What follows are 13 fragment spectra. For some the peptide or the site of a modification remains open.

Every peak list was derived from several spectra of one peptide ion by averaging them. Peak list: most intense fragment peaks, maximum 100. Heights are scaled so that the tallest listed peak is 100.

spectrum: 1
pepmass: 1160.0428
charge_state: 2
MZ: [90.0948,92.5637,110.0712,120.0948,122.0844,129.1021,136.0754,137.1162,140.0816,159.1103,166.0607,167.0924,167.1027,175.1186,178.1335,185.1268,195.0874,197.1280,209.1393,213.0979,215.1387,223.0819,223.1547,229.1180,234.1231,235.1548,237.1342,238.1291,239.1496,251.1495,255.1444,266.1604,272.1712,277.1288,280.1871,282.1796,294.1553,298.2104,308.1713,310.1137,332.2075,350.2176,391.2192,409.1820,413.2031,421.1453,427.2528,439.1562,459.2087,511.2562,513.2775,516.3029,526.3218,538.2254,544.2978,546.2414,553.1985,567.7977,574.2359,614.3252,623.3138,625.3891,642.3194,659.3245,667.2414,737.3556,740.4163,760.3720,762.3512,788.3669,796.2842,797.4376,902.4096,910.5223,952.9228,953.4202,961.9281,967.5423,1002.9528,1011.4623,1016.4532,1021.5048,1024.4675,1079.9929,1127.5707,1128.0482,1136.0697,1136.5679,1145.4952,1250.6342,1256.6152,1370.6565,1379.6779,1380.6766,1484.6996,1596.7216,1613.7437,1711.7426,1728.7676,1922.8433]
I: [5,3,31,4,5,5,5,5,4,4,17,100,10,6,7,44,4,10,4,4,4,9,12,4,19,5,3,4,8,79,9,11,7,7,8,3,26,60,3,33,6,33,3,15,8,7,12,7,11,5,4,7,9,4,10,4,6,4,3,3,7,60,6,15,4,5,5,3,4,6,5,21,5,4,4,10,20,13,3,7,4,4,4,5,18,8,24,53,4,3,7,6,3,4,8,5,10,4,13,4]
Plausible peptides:
1. LHVH(+57.02)DENNEC(+57.02)GIGDVVEIR(+57.02) (good)
Fragment annotation: 251.1495: b2 | 350.2176: b3 | 544.2978: b4 | 659.3245: b5 | 788.3669: b6 | 902.4096: b7 | 1016.4532: b8 | 1145.4952: b9 | 332.2075: b3-H2O | 223.1547: a2 | 516.3029: a4 | 760.3720: a6 | 110.0712: imm(H)

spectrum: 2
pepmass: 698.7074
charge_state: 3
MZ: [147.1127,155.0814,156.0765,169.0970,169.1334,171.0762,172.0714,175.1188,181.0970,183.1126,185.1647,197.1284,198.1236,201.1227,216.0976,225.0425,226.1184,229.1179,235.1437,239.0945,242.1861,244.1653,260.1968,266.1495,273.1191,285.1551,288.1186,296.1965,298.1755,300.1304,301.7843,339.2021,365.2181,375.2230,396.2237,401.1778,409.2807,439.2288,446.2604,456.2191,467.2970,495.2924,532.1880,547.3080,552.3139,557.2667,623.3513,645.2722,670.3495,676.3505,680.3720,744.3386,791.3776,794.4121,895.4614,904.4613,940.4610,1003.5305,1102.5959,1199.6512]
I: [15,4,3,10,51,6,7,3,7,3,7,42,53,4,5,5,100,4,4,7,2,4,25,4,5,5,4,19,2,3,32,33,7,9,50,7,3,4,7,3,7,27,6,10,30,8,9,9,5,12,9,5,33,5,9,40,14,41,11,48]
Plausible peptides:
1. (+57.02)-PAIGVGAGNTPVVIDETADIK (firm)
Fragment annotation: 147.1127: y1 | 260.1968: y2 | 375.2230: y3 | 446.2604: y4 | 547.3080: y5 | 676.3505: y6 | 791.3776: y7 | 904.4613: y8 | 1003.5305: y9 | 1102.5959: y10 | 1199.6512: y11 | 155.0814: b1 | 226.1184: b2 | 339.2021: b3 | 396.2237: b4 | 495.2924: b5 | 552.3139: b6 | 623.3513: b7 | 680.3720: b8 | 794.4121: b9 | 895.4614: b10 | 242.1861: y2-H2O | 198.1236: a2 | 467.2970: a5 | 169.1334: PV-CO internal | 172.0714: GN internal | 197.1284: PV internal | 201.1227: ID-CO internal | 216.0976: NT internal | 229.1179: ID internal | 273.1191: GNT internal | 285.1551: GVGA internal | 288.1186: TAD internal | 296.1965: PVV internal | 298.1755: TPV internal | 300.1304: GAGN internal | 409.2807: PVVI internal

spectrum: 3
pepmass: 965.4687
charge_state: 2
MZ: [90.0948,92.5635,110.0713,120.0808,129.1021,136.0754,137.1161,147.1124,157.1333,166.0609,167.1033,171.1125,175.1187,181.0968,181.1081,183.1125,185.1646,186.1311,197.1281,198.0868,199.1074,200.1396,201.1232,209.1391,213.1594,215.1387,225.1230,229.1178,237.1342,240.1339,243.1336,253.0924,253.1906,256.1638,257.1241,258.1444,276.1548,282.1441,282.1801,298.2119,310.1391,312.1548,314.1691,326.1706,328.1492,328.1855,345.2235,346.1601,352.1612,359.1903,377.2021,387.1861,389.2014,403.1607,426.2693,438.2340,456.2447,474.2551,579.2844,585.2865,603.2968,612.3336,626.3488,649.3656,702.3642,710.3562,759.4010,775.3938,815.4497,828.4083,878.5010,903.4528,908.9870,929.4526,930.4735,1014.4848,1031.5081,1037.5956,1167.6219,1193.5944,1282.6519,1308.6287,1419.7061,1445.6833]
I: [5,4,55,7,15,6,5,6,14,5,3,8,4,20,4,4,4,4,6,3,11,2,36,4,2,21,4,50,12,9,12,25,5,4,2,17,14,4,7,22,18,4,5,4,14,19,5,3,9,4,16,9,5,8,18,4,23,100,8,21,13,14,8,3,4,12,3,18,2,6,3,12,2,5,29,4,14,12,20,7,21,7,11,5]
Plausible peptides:
1. IAIVHD(+43.99)K(+43.99)QQYGEGLAR(+43.99) (tentative)
Fragment annotation: 298.2119: b3 | 157.1333: a2 | 110.0713: imm(H) | 136.0754: imm(Y)

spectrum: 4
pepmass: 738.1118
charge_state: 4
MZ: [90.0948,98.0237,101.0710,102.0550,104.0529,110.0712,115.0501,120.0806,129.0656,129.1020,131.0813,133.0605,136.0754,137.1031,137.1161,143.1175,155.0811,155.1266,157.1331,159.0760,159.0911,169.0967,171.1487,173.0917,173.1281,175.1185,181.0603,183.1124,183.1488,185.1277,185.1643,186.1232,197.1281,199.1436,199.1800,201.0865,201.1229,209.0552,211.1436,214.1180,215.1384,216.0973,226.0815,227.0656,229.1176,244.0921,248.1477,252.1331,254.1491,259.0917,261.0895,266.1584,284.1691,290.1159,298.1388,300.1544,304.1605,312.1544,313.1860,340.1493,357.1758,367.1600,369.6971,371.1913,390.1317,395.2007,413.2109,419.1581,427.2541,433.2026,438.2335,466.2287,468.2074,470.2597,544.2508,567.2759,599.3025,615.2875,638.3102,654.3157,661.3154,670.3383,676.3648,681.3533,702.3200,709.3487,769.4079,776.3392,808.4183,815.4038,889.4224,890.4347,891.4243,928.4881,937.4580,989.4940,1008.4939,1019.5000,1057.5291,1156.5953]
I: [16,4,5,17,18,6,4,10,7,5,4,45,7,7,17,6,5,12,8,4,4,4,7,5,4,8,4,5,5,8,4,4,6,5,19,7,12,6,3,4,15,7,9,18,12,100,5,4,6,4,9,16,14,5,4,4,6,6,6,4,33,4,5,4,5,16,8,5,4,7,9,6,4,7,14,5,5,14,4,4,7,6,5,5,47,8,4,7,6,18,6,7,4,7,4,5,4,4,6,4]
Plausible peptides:
1. DQIIEAVAAMS(+114.04)VMDVVELISAMEEK(+114.04) (good)
Fragment annotation: 131.0813: y1++ | 681.3533: y11++ | 709.3487: y24++++ | 244.0921: b2 | 357.1758: b3 | 470.2597: b4 | 599.3025: b5 | 670.3383: b6 | 769.4079: b7 | 226.0815: b2-H2O | 227.0656: b2-NH3 | 340.1493: b3-NH3 | 216.0973: a2 | 290.1159: SAM internal | 300.1544: EAV internal | 313.1860: AVAA internal | 371.1913: EAVA internal | 390.1317: MEE internal | 419.1581: SAME internal | 427.2541: IIEA internal | 101.0710: imm(Q) | 102.0550: imm(E) | 104.0529: imm(M)

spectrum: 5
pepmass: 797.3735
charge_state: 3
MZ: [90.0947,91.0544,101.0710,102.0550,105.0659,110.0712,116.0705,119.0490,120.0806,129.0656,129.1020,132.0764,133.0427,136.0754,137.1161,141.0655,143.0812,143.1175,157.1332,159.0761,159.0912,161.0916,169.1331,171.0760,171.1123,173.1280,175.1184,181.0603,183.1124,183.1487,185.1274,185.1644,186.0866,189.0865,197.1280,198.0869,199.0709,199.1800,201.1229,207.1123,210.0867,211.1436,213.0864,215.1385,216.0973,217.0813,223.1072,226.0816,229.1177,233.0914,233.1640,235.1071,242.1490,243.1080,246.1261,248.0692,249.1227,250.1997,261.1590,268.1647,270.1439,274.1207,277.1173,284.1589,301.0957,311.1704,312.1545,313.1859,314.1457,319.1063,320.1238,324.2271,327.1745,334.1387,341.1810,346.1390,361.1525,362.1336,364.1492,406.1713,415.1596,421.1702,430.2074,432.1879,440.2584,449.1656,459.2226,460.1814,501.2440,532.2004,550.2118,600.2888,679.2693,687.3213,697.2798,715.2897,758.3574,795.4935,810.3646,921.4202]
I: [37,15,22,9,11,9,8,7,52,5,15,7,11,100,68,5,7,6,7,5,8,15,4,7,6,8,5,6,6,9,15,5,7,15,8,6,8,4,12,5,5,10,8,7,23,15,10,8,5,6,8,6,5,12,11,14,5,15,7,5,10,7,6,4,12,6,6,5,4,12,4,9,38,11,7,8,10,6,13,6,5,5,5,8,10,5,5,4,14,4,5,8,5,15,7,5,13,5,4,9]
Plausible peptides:
1. TSYSEFLSQLANQYASC(+57.02)LK(+8.01)GD (good)
Fragment annotation: 327.1745: y3 | 440.2584: y4 | 600.2888: y5 | 687.3213: y6 | 758.3574: y7 | 921.4202: y8 | 189.0865: b2 | 715.2897: b6 | 171.0760: b2-H2O | 334.1387: b3-H2O | 421.1702: b4-H2O | 550.2118: b5-H2O | 697.2798: b6-H2O | 810.3646: b7-H2O | 161.0916: a2 | 301.0957: ASC(+57.02)-H2O internal | 313.1859: QLA internal | 314.1457: ANQ internal | 319.1063: ASC(+57.02) internal | 346.1390: SEF-H2O internal | 361.1525: SC(+57.02)L internal | 364.1492: SEF internal | 406.1713: NQY internal | 432.1879: ASC(+57.02)L internal | 101.0710: imm(Q) | 102.0550: imm(E) | 120.0806: imm(F) | 133.0427: imm(C(cam)) | 136.0754: imm(Y)

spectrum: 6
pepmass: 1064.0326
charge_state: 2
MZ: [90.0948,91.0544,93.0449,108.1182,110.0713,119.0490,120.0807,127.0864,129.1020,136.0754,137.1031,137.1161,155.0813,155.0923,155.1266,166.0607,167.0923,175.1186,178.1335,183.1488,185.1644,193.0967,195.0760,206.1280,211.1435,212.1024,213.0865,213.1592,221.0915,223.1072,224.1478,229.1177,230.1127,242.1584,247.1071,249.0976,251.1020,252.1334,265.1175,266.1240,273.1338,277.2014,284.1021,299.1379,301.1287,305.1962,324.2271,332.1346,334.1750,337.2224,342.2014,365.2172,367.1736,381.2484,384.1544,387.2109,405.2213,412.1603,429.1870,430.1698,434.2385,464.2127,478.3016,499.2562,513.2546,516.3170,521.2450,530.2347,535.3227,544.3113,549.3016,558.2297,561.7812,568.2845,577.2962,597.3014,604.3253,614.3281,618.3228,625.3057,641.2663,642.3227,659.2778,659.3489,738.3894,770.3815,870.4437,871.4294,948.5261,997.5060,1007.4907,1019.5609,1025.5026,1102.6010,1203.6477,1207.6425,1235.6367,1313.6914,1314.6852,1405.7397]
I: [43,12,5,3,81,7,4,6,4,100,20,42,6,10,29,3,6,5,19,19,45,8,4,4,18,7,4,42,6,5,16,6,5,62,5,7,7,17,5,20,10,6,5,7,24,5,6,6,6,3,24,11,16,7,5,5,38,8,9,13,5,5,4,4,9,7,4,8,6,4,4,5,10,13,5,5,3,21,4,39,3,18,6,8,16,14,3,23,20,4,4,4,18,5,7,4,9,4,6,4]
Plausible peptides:
1. LVEYHQM(+57.02)TAPLIGYYSK(+57.02) (good)
Fragment annotation: 1007.4907: y16++ | 213.1592: b2 | 342.2014: b3 | 642.3227: b5 | 770.3815: b6 | 521.2450: b8-H2O++ | 185.1644: a2 | 614.3281: a5 | 324.2271: PLI internal | 334.1750: IGY internal | 381.2484: PLIG internal | 384.1544: GYY internal | 412.1603: EYH-H2O internal | 429.1870: YHQ internal | 430.1698: EYH internal | 544.3113: PLIGY internal | 558.2297: EYHQ internal | 110.0713: imm(H) | 136.0754: imm(Y)

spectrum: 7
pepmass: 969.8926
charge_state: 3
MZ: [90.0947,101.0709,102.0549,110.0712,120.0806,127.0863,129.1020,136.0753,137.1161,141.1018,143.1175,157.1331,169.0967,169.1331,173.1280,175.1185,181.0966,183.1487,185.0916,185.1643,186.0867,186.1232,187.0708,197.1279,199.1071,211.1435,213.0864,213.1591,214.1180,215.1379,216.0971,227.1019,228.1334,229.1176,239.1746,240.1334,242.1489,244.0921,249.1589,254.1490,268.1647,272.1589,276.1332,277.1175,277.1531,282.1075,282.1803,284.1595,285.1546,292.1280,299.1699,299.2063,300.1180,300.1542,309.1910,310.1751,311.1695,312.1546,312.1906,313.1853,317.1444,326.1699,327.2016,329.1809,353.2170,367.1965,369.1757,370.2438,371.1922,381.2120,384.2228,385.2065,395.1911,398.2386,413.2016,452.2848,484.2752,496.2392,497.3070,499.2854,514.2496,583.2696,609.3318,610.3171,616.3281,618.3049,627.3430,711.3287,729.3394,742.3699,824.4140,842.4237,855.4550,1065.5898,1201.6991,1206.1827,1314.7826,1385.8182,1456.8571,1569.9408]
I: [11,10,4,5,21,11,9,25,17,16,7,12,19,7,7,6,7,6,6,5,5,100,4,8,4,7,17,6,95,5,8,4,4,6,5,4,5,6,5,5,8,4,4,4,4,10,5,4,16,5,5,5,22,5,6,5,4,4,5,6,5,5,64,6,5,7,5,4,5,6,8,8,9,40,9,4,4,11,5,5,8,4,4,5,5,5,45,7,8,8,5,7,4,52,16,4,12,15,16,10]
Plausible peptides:
1. NVIAVPDSLTSQLLAALK(+8.01)PLIDQGGLSR(+10.01) (firm)
Fragment annotation: 272.1589: y2 | 499.2854: y5 | 627.3430: y6 | 742.3699: y7 | 855.4550: y8 | 1065.5898: y10 | 1201.6991: y11 | 1314.7826: y12 | 1385.8182: y13 | 1456.8571: y14 | 1569.9408: y15 | 1206.1827: y23++ | 214.1180: b2 | 327.2016: b3 | 398.2386: b4 | 497.3070: b5 | 254.1490: y2-H2O | 609.3318: y6-H2O | 610.3171: y6-NH3 | 309.1910: b3-H2O | 310.1751: b3-NH3 | 381.2120: b4-NH3 | 186.1232: a2 | 299.2063: a3 | 370.2438: a4 | 169.1331: VP-CO internal | 183.1487: PL-CO internal | 185.0916: PD-CO internal | 185.1643: VI-CO internal | 186.0867: QG internal | 197.1279: VP internal | 211.1435: PL internal | 213.0864: PD internal | 213.1591: VI internal | 215.1379: LT internal | 216.0971: SQ internal | 228.1334: GGL internal | 229.1176: ID internal | 242.1489: QL internal | 244.0921: DQ internal | 268.1647: AVP internal | 282.1075: PDS-H2O internal | 300.1180: PDS internal | 311.1695: SQL-H2O internal | 312.1546: VPD internal | 317.1444: TSQ internal | 329.1809: SQL internal | 413.2016: PDSL internal | 514.2496: PDSLT internal | 101.0709: imm(Q)

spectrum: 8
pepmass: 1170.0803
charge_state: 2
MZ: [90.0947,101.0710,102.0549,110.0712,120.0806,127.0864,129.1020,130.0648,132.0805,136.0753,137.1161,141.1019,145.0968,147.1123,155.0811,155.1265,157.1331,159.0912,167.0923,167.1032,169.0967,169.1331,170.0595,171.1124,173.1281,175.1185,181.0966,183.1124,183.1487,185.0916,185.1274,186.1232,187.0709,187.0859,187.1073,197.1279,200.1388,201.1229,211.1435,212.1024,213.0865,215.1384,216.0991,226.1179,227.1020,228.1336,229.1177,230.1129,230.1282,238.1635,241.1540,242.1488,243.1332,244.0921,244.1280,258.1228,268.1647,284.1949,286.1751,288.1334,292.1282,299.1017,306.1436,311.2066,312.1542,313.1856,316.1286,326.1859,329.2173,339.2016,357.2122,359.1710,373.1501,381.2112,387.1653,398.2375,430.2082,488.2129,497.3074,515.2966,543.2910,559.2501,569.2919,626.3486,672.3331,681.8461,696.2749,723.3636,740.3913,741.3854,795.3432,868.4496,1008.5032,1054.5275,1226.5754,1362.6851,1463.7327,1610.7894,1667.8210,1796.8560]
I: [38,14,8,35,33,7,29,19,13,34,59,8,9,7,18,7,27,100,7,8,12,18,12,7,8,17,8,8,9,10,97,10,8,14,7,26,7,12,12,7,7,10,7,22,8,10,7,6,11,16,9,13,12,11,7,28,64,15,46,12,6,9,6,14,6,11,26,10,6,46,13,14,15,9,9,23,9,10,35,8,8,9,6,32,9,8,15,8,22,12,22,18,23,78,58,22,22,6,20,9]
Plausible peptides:
1. LATAWEGFTK(+8.01)GDWQNEVNVR(+10.01) (firm)
Fragment annotation: 284.1949: y2 | 398.2375: y3 | 497.3074: y4 | 626.3486: y5 | 740.3913: y6 | 868.4496: y7 | 1054.5275: y8 | 1226.5754: y10 | 1362.6851: y11 | 681.8461: y11++ | 1463.7327: y12 | 1610.7894: y13 | 1667.8210: y14 | 1796.8560: y15 | 185.1274: b2 | 286.1751: b3 | 357.2122: b4 | 543.2910: b5 | 672.3331: b6 | 381.2112: y3-NH3 | 723.3636: y6-NH3 | 268.1647: b3-H2O | 339.2016: b4-H2O | 157.1331: a2 | 329.2173: a4 | 515.2966: a5 | 187.0709: EG internal | 201.1229: EV-CO internal | 216.0991: NE-CO internal | 226.1179: ATA-H2O internal | 229.1177: EV internal | 230.1282: AW-CO internal | 238.1635: TK(+8.01) internal | 244.0921: NE internal | 244.1280: ATA internal | 258.1228: AW internal | 288.1334: WE-CO internal | 306.1436: GFT internal | 313.1856: VNV internal | 316.1286: WE internal | 359.1710: TAW internal | 373.1501: WEG internal | 387.1653: AWE internal | 430.2082: ATAW internal | 488.2129: TAWE internal | 101.0710: imm(Q) | 102.0549: imm(E) | 120.0806: imm(F) | 159.0912: imm(W) | 741.3854: y6 isotope

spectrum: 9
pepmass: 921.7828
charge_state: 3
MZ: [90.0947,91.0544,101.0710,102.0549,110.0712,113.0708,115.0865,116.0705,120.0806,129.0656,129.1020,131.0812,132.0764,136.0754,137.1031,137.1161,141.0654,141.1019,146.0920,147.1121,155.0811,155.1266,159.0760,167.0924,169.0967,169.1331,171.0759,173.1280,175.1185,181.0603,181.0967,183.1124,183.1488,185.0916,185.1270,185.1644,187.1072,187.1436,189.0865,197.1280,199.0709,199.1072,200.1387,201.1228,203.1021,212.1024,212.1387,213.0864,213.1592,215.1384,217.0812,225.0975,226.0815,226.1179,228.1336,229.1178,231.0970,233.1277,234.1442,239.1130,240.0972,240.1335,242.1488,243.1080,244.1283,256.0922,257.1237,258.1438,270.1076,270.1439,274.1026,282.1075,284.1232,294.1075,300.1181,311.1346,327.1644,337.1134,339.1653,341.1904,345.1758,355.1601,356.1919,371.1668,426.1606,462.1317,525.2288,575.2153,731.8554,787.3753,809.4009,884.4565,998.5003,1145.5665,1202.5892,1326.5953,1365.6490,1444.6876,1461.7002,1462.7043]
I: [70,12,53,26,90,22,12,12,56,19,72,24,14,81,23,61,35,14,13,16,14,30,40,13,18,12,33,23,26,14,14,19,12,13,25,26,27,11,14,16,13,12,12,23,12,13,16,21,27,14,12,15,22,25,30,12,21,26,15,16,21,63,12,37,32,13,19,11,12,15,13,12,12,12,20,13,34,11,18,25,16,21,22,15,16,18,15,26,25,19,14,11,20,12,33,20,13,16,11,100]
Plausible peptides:
1. GTVSTESGVLNQQPYGFNTR(+10.01)FEGEK(+8.01) (good)
Fragment annotation: 155.1266: y1 | 341.1904: y3 | 884.4565: y7 | 998.5003: y8 | 1145.5665: y9 | 1202.5892: y10 | 1365.6490: y11 | 1462.7043: y12 | 731.8554: y12++ | 159.0760: b2 | 258.1438: b3 | 345.1758: b4 | 137.1161: y1-H2O | 1444.6876: y12-H2O | 787.3753: y13-NH3++ | 141.0654: b2-H2O | 240.1335: b3-H2O | 327.1644: b4-H2O | 131.0812: a2 | 226.1179: SGV-H2O internal | 244.1283: SGV internal | 256.0922: ESG-H2O internal | 274.1026: ESG internal | 356.1919: LNQ internal | 371.1668: NQQ internal | 101.0710: imm(Q) | 102.0549: imm(E) | 120.0806: imm(F) | 136.0754: imm(Y)

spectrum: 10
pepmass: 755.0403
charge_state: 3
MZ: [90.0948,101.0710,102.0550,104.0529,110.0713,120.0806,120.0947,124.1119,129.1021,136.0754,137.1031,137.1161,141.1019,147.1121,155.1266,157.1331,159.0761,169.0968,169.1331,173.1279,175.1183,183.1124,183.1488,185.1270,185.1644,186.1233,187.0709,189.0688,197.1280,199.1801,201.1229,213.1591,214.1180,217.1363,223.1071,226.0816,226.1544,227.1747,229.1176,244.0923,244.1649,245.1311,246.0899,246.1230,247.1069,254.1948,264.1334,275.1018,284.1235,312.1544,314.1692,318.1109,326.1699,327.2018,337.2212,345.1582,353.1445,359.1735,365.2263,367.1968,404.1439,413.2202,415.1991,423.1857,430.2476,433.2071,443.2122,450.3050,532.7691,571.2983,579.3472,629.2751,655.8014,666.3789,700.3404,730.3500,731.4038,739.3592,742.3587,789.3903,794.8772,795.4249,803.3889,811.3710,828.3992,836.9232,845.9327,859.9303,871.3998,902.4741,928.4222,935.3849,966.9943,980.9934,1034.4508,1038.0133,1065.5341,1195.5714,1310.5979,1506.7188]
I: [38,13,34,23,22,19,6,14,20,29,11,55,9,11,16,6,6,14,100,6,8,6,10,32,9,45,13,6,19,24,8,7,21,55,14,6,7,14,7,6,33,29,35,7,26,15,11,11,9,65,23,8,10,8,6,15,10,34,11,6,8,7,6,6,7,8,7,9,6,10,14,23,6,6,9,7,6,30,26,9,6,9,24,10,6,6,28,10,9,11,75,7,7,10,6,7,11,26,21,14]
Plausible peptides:
1. IMNVLGEPVDMK(+8.01)GEIGEEER(+10.01) (firm)
Fragment annotation: 185.1270: y1 | 314.1692: y2 | 443.2122: y3 | 629.2751: y5 | 742.3587: y6 | 871.3998: y7 | 928.4222: y8 | 532.7691: y9++ | 1195.5714: y10 | 1310.5979: y11 | 655.8014: y11++ | 1506.7188: y13 | 245.1311: b2 | 359.1735: b3 | 217.1363: a2 | 284.1235: GEP internal | 312.1544: PVD internal | 326.1699: EPV internal | 327.2018: NVL internal | 345.1582: MNV internal | 102.0550: imm(E) | 104.0529: imm(M)

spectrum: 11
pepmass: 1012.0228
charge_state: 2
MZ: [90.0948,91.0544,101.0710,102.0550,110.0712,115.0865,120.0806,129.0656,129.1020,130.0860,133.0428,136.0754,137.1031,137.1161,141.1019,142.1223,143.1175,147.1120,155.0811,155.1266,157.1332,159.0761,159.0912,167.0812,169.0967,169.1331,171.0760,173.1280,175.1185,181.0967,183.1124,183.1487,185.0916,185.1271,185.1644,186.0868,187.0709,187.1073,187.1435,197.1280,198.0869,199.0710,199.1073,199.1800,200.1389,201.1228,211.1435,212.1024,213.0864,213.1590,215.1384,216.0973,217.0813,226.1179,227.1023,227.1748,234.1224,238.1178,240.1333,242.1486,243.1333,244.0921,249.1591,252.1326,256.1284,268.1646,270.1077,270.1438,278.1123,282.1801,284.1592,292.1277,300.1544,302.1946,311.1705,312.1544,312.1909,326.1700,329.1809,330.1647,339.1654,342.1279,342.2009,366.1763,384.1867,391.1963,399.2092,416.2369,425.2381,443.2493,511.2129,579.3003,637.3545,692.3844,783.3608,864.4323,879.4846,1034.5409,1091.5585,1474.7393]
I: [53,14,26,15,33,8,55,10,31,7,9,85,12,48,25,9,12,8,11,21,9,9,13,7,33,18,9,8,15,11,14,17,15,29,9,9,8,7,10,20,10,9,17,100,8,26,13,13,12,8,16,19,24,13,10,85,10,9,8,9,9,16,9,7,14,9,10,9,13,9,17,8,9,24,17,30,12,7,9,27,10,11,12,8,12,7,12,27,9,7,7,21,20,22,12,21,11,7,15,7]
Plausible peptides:
1. ILIN(+0.98)TPASQGGIGDLYNFK(+0.98) (speculative)
2. ILINTPASQ(+0.98)GGIGDLYNFK(+0.98) (speculative)
3. ILINTPASQGGIGDLYN(+0.98)FK(+0.98) (speculative)
Positional isomers that this scan does not fully resolve.
Fragment annotation (first sequence): 227.1748: b2 | 130.0860: y1-H2O | 391.1963: y3-H2O | 783.3608: y6-NH3 | 199.1800: a2 | 101.0710: imm(Q) | 120.0806: imm(F) | 136.0754: imm(Y)

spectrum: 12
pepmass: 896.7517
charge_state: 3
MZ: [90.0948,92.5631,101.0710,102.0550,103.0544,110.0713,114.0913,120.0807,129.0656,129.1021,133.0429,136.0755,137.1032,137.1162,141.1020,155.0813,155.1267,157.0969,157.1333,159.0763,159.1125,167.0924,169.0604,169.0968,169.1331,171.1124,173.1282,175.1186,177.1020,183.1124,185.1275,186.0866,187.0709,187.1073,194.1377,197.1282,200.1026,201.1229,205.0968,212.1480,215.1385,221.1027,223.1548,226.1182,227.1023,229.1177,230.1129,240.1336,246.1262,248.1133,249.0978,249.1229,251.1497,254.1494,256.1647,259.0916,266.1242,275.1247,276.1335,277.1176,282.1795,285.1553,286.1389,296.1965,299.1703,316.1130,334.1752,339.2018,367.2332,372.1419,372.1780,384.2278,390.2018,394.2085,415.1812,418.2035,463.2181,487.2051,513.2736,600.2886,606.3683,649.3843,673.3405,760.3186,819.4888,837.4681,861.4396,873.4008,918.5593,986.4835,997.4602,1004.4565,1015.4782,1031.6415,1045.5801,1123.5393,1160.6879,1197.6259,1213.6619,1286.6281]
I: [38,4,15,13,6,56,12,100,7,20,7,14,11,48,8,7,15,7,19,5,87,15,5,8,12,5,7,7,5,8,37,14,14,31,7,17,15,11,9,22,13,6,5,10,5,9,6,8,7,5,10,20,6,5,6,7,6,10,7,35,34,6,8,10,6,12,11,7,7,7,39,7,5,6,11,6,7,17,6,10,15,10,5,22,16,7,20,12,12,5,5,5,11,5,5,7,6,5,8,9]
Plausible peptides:
1. SVFELTQQH(+57.02)HH(+57.02)DHLIC(+57.02)LDC(+57.02)GK (speculative)
2. SVFELTQQH(+57.02)HHDH(+57.02)LIC(+57.02)LDC(+57.02)GK (speculative)
3. SVFELTQQHH(+57.02)H(+57.02)DHLIC(+57.02)LDC(+57.02)GK (speculative)
4. SVFELTQQHH(+57.02)HDH(+57.02)LIC(+57.02)LDC(+57.02)GK (speculative)
Positional isomers that this scan does not fully resolve.
Fragment annotation (first sequence): 187.1073: b2 | 334.1752: b3 | 463.2181: b4 | 129.1021: y1-H2O | 997.4602: y15-H2O++ | 169.0968: b2-H2O | 159.1125: a2 | 390.2018: FEL internal | 101.0710: imm(Q) | 102.0550: imm(E) | 110.0713: imm(H) | 120.0807: imm(F) | 133.0429: imm(C(cam))

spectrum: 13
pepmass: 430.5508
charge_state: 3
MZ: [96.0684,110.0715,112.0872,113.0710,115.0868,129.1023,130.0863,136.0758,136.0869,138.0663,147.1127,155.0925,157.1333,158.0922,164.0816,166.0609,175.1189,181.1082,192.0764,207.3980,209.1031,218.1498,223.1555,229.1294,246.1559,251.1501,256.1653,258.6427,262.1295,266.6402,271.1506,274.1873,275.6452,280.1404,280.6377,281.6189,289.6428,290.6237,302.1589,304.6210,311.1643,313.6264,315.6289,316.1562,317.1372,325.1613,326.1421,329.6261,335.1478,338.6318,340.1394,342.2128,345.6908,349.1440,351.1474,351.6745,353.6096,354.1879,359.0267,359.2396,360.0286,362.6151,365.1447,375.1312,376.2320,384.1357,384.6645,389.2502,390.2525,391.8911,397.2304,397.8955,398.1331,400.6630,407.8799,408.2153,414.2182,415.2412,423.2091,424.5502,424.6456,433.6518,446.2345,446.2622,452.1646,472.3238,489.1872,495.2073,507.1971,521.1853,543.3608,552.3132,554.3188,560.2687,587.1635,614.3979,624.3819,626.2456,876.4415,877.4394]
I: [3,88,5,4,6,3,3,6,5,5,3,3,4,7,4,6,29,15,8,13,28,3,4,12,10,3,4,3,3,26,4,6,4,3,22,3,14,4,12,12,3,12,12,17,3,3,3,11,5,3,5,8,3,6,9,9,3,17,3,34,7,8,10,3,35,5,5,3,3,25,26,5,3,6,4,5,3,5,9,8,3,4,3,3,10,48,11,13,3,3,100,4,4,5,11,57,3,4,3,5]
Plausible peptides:
1. GGRT(+31.99)C(+31.99)HAAIIAR (firm)
Fragment annotation: 175.1189: y1 | 246.1559: y2 | 359.2396: y3 | 472.3238: y4 | 543.3608: y5 | 614.3979: y6 | 376.2320: y7++ | 271.1506: b3 | 158.0922: y1-NH3 | 229.1294: y2-NH3 | 342.2128: y3-NH3 | 400.6630: b8-H2O++ | 424.5502: p-H2O+++ | 181.1082: HA-CO internal | 209.1031: HA internal | 256.1653: AAI internal | 280.1404: HAA internal | 110.0715: imm(H) | 112.0872: imm(R-NH3)

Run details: Material from Escherichia coli was analysed. Fragmentation technique: HCD.